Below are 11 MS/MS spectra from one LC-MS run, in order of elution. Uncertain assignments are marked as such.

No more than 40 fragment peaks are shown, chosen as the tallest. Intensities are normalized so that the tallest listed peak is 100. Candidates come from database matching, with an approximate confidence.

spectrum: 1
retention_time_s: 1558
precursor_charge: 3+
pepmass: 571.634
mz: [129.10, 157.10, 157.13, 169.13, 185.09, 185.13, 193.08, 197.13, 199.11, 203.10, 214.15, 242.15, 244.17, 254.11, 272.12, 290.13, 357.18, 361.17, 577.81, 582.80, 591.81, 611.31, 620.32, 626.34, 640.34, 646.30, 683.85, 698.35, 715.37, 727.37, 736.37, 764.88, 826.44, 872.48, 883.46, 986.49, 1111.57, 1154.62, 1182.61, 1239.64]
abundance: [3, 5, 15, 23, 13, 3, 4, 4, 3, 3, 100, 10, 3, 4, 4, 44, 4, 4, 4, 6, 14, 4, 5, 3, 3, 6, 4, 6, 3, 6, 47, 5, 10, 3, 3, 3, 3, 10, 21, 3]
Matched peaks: 157.10 = internal PS-28; 169.13 = internal PV-28; 185.09 = internal PS; 193.08 = y_2; 197.13 = internal PV; 199.11 = internal PT; 214.15 = a_2; 242.15 = b_2; 272.12 = y_3-18; 290.13 = y_3; 357.18 = internal PTSA; 361.17 = y_4; 646.30 = y_7; 698.35 = internal PVSREE; 727.37 = y_14-18^2; 736.37 = y_14^2
Candidates, best first:
- [Carbamidomethyl]-AIPVSREEKPTSAPSS, probability 35%

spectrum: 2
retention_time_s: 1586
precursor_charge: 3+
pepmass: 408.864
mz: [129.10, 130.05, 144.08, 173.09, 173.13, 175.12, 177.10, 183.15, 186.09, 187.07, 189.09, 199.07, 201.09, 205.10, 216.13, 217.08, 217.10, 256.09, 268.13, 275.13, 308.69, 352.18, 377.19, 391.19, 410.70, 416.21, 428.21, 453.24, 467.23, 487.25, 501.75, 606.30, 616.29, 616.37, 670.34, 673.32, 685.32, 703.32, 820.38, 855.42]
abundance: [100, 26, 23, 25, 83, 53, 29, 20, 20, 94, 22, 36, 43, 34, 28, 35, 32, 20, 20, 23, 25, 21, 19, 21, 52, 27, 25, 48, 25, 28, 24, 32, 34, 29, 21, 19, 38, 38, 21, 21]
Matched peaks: 177.10 = a_2; 187.07 = y_2-18; 205.10 = b_2; 410.70 = b_8^2; 467.23 = b_9^2; 501.75 = b_10-18^2; 820.38 = b_8
Candidates, best first:
- FGQGVHHGLSEG, probability 35%

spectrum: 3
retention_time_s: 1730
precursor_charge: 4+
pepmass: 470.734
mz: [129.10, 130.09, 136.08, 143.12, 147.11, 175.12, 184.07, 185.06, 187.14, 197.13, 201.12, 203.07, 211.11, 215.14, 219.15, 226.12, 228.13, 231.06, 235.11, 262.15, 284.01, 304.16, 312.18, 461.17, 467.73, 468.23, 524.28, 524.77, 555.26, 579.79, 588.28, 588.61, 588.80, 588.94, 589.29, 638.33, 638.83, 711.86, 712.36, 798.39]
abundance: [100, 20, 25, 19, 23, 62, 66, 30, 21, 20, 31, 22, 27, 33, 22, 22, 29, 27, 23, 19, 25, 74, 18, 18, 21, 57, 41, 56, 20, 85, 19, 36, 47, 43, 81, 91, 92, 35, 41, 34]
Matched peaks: 175.12 = y_1; 211.11 = b_2-17; 228.13 = b_2; 304.16 = y_2; 467.73 = y_7^2; 524.28 = y_8^2; 555.26 = y_4; 579.79 = y_9-18^2; 588.80 = y_9^2; 638.33 = y_10^2; 638.83 = y_10^2 13C; 711.86 = y_11^2; 712.36 = y_11^2 13C
Candidates, best first:
- VQDDFVEIH[Carbamidomethyl]GKHNER, probability 40%
- VQDDFVEIHGK[Carbamidomethyl]HNER, probability 30%
The fragments leave the site open.

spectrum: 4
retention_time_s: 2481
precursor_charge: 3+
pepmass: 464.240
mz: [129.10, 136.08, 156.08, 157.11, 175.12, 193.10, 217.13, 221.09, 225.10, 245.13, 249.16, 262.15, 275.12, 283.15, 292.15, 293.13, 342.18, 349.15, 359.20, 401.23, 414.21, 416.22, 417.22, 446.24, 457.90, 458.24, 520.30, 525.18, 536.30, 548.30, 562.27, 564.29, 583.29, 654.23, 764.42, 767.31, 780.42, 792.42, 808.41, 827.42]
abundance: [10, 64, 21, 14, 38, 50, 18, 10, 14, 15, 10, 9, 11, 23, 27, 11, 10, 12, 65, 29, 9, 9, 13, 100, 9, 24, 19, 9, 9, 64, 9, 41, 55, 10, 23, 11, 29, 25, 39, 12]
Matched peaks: 157.11 = y_1-18; 175.12 = y_1; 225.10 = internal HS; 245.13 = y_2-17; 262.15 = y_2; 283.15 = y_5-18^2; 292.15 = y_5^2; 342.18 = y_3-17; 359.20 = y_3; 414.21 = y_7^2; 417.22 = b_3; 446.24 = y_4; 458.24 = precursor-18^3; 536.30 = a_4; 564.29 = b_4; 583.29 = y_5; 780.42 = a_6; 808.41 = b_6; 827.42 = y_7
Candidates, best first:
- RP[Oxidation]FFPFHSPSR, probability 70%

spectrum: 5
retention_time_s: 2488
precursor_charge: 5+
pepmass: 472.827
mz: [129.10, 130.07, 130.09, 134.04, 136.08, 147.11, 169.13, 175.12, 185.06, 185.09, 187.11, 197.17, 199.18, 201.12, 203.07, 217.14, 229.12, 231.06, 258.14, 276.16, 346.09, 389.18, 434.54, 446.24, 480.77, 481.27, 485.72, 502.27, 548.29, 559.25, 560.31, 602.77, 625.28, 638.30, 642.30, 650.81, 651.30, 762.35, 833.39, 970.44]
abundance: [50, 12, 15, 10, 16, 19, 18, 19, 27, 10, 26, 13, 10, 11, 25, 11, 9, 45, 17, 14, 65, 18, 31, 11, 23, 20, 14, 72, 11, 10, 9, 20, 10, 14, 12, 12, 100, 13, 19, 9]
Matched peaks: 129.10 = y_1-18; 130.09 = y_1-17; 136.08 = imm Y; 147.11 = y_1; 185.09 = internal PS; 201.12 = internal ID-28; 203.07 = internal DD-28; 229.12 = internal ID; 231.06 = internal DD; 258.14 = y_2-18; 276.16 = y_2; 346.09 = internal DDD; 389.18 = b_3; 434.54 = y_11^3; 485.72 = y_8^2; 502.27 = b_4; 559.25 = y_9^2; 602.77 = y_10^2; 625.28 = y_5; 642.30 = y_11-18^2; 651.30 = y_11^2; 762.35 = y_6; 833.39 = y_7; 970.44 = y_8
Candidates, best first:
- KMEIIDDDVPSFHAHGYQ[Deamidated]EK, probability 95%
Modified residues: deamidation on Q18 | Molecular formula: C104H154N26O35S | Monoisotopic mass: 2359.0791 Da | Matched intensity: 72% | Bonds covered: 11 of 19 | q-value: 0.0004

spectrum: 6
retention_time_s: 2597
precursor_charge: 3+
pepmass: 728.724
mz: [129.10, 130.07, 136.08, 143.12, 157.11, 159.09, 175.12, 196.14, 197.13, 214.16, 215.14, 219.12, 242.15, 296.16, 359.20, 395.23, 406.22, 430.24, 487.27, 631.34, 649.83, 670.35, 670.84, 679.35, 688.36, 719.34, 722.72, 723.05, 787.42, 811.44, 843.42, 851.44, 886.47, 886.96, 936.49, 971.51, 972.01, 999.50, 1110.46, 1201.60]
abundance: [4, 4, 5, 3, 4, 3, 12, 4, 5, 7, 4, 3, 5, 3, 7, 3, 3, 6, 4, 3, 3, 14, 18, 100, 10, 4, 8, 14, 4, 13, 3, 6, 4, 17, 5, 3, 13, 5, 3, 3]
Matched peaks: 136.08 = imm Y; 157.11 = y_1-18; 175.12 = y_1; 214.16 = a_2; 242.15 = b_2; 296.16 = b_3-17; 395.23 = b_4-17; 631.34 = y_4; 722.72 = precursor-18^3; 723.05 = precursor-17^3; 851.44 = y_13^2; 886.96 = y_14^2; 936.49 = y_15^2; 972.01 = y_16^2
Candidates, best first:
- QLAVAQQTLKN[Deamidated]ELDRYHR, probability 50%
- QLAVAQQ[Deamidated]TLKNELDRYHR, probability 30%
- QLAVAQ[Deamidated]QTLKNELDRYHR, probability 5%
The fragments leave the site open.

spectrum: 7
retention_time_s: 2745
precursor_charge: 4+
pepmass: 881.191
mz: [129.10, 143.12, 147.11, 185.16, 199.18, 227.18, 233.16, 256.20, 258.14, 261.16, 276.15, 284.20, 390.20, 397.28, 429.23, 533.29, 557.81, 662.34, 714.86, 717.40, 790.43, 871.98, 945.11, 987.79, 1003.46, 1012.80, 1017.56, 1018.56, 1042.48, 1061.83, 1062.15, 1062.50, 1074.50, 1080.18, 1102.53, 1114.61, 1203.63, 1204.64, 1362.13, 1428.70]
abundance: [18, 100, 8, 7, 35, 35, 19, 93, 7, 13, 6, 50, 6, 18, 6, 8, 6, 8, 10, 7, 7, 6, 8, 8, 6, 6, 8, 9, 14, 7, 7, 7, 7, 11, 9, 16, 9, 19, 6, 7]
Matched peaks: 129.10 = y_1-18; 143.12 = a_1; 147.11 = y_1; 199.18 = internal II-28; 227.18 = internal II; 233.16 = internal IF-28; 256.20 = a_2; 258.14 = y_2-18; 261.16 = internal IF; 276.15 = y_2; 284.20 = b_2; 390.20 = internal IFE; 397.28 = b_3; 533.29 = y_5; 557.81 = y_10^2; 662.34 = y_6; 714.86 = y_13^2; 790.43 = y_7; 1017.56 = y_9; 1018.56 = y_9 13C; 1042.48 = y_27^3; 1080.18 = y_28^3; 1114.61 = y_10
Candidates, best first:
- [Carbamidomethyl]-IIIFEQENFQGHSHELNGPC[Carbamidomethyl]PNLKETGVEK, probability 35%

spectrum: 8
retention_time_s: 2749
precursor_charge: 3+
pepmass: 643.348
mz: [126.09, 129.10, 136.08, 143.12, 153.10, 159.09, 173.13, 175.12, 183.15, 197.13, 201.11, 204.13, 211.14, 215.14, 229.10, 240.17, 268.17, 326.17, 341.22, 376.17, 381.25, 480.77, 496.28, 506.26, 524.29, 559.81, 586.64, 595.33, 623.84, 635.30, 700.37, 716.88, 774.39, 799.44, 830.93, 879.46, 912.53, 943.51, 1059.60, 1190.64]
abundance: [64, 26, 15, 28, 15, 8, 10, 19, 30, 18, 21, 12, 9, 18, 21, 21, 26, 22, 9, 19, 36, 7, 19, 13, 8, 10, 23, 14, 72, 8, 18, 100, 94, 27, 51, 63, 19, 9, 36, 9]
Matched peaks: 126.09 = imm K(ac)-17; 143.12 = a_1; 159.09 = imm W; 175.12 = y_1; 183.15 = internal PI-28; 211.14 = internal PI; 240.17 = a_2; 268.17 = b_2; 326.17 = internal PID; 381.25 = b_3; 480.77 = y_8^2; 496.28 = b_4; 524.29 = y_9^2; 559.81 = y_10^2; 586.64 = y_16^3; 595.33 = y_11^2; 623.84 = y_12^2; 716.88 = y_13^2; 774.39 = y_14^2; 830.93 = y_15^2; 879.46 = y_16^2; 943.51 = y_8-17
Candidates, best first:
- K[Acetyl]PIDWGAASPAVQSFRR, probability 80%
- [Acetyl]-KPIDWGAASPAVQSFRR, probability 5%
The fragments leave the site open.

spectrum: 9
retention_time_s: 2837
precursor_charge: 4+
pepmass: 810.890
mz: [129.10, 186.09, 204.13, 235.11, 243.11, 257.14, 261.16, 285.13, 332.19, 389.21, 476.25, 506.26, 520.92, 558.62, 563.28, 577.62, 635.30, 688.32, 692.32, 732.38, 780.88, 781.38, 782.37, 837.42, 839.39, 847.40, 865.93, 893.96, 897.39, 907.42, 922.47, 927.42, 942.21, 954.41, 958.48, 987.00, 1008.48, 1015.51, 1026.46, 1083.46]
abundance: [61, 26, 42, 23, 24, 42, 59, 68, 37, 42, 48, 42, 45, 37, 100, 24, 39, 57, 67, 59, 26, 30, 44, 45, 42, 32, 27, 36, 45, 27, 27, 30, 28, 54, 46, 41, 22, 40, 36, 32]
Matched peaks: nothing assigned
Candidates, best first: unknown

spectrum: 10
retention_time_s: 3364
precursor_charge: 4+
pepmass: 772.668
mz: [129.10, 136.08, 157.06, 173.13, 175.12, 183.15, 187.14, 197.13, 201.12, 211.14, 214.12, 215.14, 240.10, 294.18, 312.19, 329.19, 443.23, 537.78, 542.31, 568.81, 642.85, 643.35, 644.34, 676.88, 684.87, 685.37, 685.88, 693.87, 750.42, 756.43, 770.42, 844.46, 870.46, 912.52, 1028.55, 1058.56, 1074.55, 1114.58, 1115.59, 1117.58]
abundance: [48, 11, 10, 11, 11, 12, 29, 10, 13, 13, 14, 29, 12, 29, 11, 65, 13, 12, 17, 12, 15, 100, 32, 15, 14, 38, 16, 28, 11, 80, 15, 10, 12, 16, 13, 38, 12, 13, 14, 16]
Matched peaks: 136.08 = imm Y; 173.13 = internal SL-28; 175.12 = y_1; 183.15 = internal IP-28; 187.14 = internal LT-28; 197.13 = internal LT-18; 201.12 = internal SL; 211.14 = internal IP; 214.12 = internal VN; 215.14 = internal LT; 329.19 = y_3; 443.23 = y_4; 542.31 = y_5; 642.85 = b_11^2; 643.35 = y_6; 756.43 = y_7; 844.46 = b_7; 912.52 = y_9; 1058.56 = b_9; 1114.58 = y_11; 1115.59 = y_11 13C
Candidates, best first:
- KYRIPADVDP[Oxidation]LTITSSLSSDGVLTVNGPR, probability 15%
- KYRIP[Oxidation]ADVDPLTITSSLSSDGVLTVNGPR, probability 10%
The fragments leave the site open.

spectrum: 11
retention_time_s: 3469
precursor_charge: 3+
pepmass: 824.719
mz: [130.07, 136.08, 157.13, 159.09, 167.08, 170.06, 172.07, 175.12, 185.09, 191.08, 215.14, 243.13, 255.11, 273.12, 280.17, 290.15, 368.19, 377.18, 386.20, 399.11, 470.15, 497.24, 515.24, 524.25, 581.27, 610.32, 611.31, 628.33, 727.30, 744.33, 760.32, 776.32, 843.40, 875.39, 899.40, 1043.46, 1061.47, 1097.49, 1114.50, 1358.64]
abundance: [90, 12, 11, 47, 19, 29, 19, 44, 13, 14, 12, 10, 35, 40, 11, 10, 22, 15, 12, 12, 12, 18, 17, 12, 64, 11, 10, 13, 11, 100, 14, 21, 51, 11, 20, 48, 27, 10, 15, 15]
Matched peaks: 136.08 = imm Y; 159.09 = imm W; 167.08 = internal PS-18; 172.07 = b_2; 175.12 = y_1; 185.09 = internal PS; 215.14 = internal TI; 243.13 = internal IE; 255.11 = b_3-18; 273.12 = b_3; 290.15 = y_2; 368.19 = b_4-18; 377.18 = y_3; 386.20 = b_4; 497.24 = b_5-18; 515.24 = b_5; 524.25 = y_4; 581.27 = y_5; 610.32 = b_6-18; 611.31 = b_6-17; 628.33 = b_6; 727.30 = y_6-17; 744.33 = y_6; 843.40 = y_7; 1043.46 = b_10; 1061.47 = y_8; 1114.50 = b_11; 1358.64 = y_11
Candidates, best first:
- GNTIEIQGDDAPSLW[Dioxidation]VYGFSDR, probability 90%
Modified residues: dioxidation on W15 | Molecular formula: C108H158N28O39 | Monoisotopic mass: 2471.1241 Da | Matched intensity: 74% | Bonds covered: 15 of 21 | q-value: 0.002

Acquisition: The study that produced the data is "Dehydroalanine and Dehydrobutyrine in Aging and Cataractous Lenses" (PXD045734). The biological source of the sample is Homo sapiens. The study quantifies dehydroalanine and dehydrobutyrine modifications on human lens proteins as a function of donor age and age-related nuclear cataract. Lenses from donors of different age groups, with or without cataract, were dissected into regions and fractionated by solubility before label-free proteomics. Sample details: material: lens fiber cells; extract: urea-insoluble fraction; lens region: cortex. Protease: trypsin. Fragment spectra were generated by HCD and measured on Q Exactive.